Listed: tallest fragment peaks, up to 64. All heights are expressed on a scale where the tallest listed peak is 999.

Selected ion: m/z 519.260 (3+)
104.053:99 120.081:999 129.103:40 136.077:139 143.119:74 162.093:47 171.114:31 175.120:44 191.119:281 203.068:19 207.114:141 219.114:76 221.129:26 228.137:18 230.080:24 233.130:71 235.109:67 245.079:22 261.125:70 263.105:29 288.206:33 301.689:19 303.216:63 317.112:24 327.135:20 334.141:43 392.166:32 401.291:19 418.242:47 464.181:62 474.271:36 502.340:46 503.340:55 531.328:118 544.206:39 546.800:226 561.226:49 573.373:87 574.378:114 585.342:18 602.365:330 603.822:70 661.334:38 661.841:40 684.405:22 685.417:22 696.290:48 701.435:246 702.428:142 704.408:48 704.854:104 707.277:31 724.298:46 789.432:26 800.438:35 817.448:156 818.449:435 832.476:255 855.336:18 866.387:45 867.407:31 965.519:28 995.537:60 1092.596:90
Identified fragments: immonium M 104.053; immonium F 120.081; y1-H2O 129.103; immonium Y 136.077; int VA-CO 143.119; int VA 171.114; int SD 203.068; a2 207.114; int DN 230.080; int PY-CO 233.130; b2 235.109; int PY 261.125; y5(2+) 301.689; y2 303.216; int SDN 317.112; int DNP 327.135; int PYM 392.166; y3 418.242; b4 464.181; y4 531.328; b5-NH3 544.206; y9(2+) 546.800; b5 561.226; y5-NH3 585.342; y5 602.365; y10(2+) 603.822; y11(2+) 661.334; y11(2+) 13C 661.841; y6-NH3 684.405; y6 701.435; y12(2+) 704.854; b6-NH3 707.277; b6 724.298; y7 832.476; b7 855.336; y8 995.537; y9 1092.596
Match: FSDNPYMVALDRK, very strong, 99%
Modifications: none
Chemical formula: C69H106N18O21S
Calculated monoisotopic mass: 1554.7501 Da
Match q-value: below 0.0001
Order not shown by the fragments: R12-K13
Likely interfering peptide: AFDEATILR, 2+, precursor 518.28. Ions: y1 175.120; b2 219.114; y2 288.206; b3 334.141; y3 401.291; y4 502.340; y5 573.373; y7 817.448

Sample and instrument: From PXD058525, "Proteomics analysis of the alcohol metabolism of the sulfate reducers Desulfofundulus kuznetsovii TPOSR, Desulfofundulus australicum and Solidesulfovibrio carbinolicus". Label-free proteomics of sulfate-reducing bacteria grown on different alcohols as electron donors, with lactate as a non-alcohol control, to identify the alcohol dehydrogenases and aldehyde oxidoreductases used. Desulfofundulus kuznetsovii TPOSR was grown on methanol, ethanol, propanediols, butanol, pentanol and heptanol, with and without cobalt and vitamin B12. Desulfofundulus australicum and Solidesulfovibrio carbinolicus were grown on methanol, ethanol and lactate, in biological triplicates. The sample: material: cells; genotype: wild type; treatment: electron donor: ethanol; dose: 20 mM; medium: sulfate basal medium with cobalt and vitamin B12; time: mid-exponential phase. The proteins had been digested by trypsin. Fragmentation by HCD; spectra measured on Orbitrap Exploris 480.